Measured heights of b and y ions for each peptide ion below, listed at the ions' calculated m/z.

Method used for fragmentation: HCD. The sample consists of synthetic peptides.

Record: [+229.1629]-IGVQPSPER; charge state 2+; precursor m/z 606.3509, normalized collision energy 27
175.1190 100 y1
343.2543 50 b1
400.2757 12 b2
401.2143 11 y3
499.3441 24 b3
585.2991 40 y5
627.4027 63 b4
713.3577 9 y6
811.4875 21 b6
869.4476 38 y8
1037.5829 29 b8

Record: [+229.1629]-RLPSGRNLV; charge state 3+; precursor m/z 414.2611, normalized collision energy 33
118.0863 39 y1
193.6393 100 b1^2
231.1703 12 y2
250.1813 15 b2^2
342.2237 9 b4^2
370.7345 6 b5^2
371.7140 33 y7^2
386.2713 9 b1
448.7850 12 b6^2
505.8065 3 b7^2
558.3358 33 y5
645.3679 39 y6
742.4206 39 y7
855.5047 6 y8

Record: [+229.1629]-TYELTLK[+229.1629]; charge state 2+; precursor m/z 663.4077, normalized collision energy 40
331.2179 61 b1
376.2757 66 y1
489.3598 35 y2
494.2812 33 b2
590.4075 36 y3
623.3238 100 b3
703.4915 20 y4
736.4079 37 b4
832.5341 11 y5
837.4556 31 b5
950.5396 7 b6
995.5975 11 y6

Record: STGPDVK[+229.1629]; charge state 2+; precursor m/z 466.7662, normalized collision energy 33
189.0870 7 b2
344.2156 64 y4^2
372.7263 20 y5^2
376.2757 100 y1
423.2502 3 y6^2
458.1881 1 b5
475.3441 41 y2
590.3711 42 y3
687.4238 15 y4
744.4453 18 y5

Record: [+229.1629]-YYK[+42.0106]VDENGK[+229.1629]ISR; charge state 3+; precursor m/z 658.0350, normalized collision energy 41
175.1190 86 y1
262.1510 27 y2
363.7048 8 b3^2
366.7501 3 y4^2
375.2350 13 y3
393.2336 100 b1
395.2608 12 y5^2
413.2390 2 b4^2
452.2823 26 y6^2
470.7525 6 b5^2
516.8036 68 y7^2
556.2969 48 b2
574.3171 21 y8^2
620.8060 2 b8^2
623.8513 5 y9^2
708.9041 9 y10^2
726.4024 54 b3
789.5144 5 y5
790.4357 13 y11^2
799.4349 5 b9^2
825.4708 14 b4
899.4930 8 b11^2
903.5573 8 y6
940.4977 30 b5
1032.6000 12 y7
1069.5403 6 b6
1147.6268 15 y8
1183.5833 2 b7
1240.6047 3 b8
1246.6953 12 y9
1416.8008 3 y10

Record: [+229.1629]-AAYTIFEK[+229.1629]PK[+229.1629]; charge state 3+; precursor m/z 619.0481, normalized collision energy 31
301.2073 22 b1
372.2444 28 b2
376.2757 27 y1
415.7968 54 y3^2
473.3285 100 y2
480.3181 13 y4^2
535.3077 19 b3
553.8524 17 y5^2
610.3943 24 y6^2
636.3555 17 b4
660.9182 10 y7^2
691.9078 58 b8^2
742.4499 21 y8^2
749.4395 24 b5
777.9684 16 y9^2
1025.5505 15 b7
1106.6974 10 y5

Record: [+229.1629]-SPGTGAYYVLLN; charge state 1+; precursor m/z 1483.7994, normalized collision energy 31
317.2022 25 b1
471.2765 4 b3
572.3242 10 b4
629.3456 11 b5
700.3827 36 b6
863.4460 56 b7
1026.5094 100 b8
1125.5778 95 b9
1167.6045 11 y11
1238.6619 79 b10
1351.7460 30 b11

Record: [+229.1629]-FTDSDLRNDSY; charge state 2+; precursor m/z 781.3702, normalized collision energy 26
182.0812 1 y1
269.1132 1 y2
377.2386 8 b1
478.2863 3 b2
532.7823 6 b7^2
589.8038 3 b8^2
593.3132 29 b3
647.3173 50 b9^2
654.2842 2 y5
680.3453 2 b4
690.8333 12 b10^2
767.3682 95 y6
795.3722 100 b5
908.4563 5 b6
969.4272 23 y8
1084.4541 2 y9
1185.5018 8 y10

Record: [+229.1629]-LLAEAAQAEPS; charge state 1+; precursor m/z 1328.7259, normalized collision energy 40
203.1026 5 y2
343.2543 100 b1
456.3383 66 b2
527.3754 44 b3
656.4180 56 b4
727.4551 28 b5
798.4922 12 b6
926.5508 5 b7

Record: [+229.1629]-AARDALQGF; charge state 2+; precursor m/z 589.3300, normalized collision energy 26
166.0863 15 y1
223.1077 18 y2
301.2073 6 b1
322.1899 54 b4^2
351.1663 13 y3
357.7084 10 b5^2
414.2505 17 b6^2
478.2798 100 b7^2
506.7905 54 b8^2
535.2875 8 y5
643.3725 25 b4
714.4096 4 b5
827.4937 19 b6
877.4526 10 y8
955.5522 11 b7
1012.5737 4 b8

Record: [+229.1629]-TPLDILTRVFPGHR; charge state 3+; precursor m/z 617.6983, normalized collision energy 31
175.1190 25 y1
331.2179 11 b1
466.2521 6 y4
541.8145 1 y9^2
570.3529 5 b8^2
598.3566 100 y10^2
613.3205 4 y5
656.3817 50 b4
693.4213 5 b10^2
712.3889 5 y6
760.9384 21 y13^2
769.4657 7 b5
770.4584 9 b12^2
838.9879 31 b13^2
882.5498 3 b6

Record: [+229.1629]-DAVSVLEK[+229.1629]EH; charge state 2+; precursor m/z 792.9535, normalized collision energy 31
156.0768 100 y1
345.1971 44 b1
416.2343 19 b2
515.3027 22 b3
602.3347 12 b4
642.3773 14 y3
650.8975 15 b8^2
701.4031 20 b5
715.4188 68 b9^2
771.4199 20 y4
814.4872 9 b6
884.5039 11 y5
943.5298 10 b7
1070.6044 11 y7
1240.7098 7 y9

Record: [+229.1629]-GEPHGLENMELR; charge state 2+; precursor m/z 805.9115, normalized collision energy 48
175.1190 78 y1
287.1917 65 b1
288.2030 64 y2
410.7294 13 b6^2
416.2343 100 b2
417.2456 13 y3
475.2507 16 b7^2
513.2870 36 b3
532.2722 8 b8^2
548.2861 7 y4
650.3459 21 b4
662.3290 19 y5
707.3674 16 b5
791.3716 4 y6
820.4515 3 b6
904.4557 3 y7
961.4772 18 y8
1063.5370 4 b8
1098.5360 3 y9
1195.5889 9 y10

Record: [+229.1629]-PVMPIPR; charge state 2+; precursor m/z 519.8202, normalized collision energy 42
175.1190 38 y1
272.1717 46 y2
327.2230 4 b1
385.2558 2 y3
426.2914 57 b2
482.3085 27 y4
557.3318 100 b3
613.3490 13 y5
654.3846 10 b4
712.4174 6 y6
767.4687 15 b5